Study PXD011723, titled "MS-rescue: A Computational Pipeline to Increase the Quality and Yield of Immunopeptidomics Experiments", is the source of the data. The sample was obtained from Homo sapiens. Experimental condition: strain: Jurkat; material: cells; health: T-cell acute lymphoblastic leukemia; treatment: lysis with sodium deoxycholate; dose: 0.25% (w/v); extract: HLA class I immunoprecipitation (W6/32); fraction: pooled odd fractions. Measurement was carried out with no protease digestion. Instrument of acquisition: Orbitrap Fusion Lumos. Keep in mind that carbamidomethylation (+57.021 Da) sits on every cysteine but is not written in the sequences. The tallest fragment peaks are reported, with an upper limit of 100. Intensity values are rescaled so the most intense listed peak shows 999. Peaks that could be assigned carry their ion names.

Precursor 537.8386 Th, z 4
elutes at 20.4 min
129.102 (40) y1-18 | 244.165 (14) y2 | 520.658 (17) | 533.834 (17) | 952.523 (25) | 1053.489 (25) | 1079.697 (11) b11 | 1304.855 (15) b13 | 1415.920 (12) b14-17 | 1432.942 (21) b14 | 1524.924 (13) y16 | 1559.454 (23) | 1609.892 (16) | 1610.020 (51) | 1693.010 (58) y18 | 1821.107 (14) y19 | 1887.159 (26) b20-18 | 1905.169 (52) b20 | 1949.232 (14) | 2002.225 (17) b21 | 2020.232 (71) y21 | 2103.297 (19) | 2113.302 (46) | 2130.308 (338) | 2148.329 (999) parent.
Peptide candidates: {"KAKKPAGAAKKPKKATGAATPK": 0.90}
Modifications: none; Matched intensity: 70%; Protein: Histone H1.4 (H1-4, P10412); Residues: 127-148; Organism: Homo sapiens; Measured neutral mass: 2147.325 Da; Residues the ladder does not order: A2-K3, P5-A6, G7-K11, P12-K13, A15-T20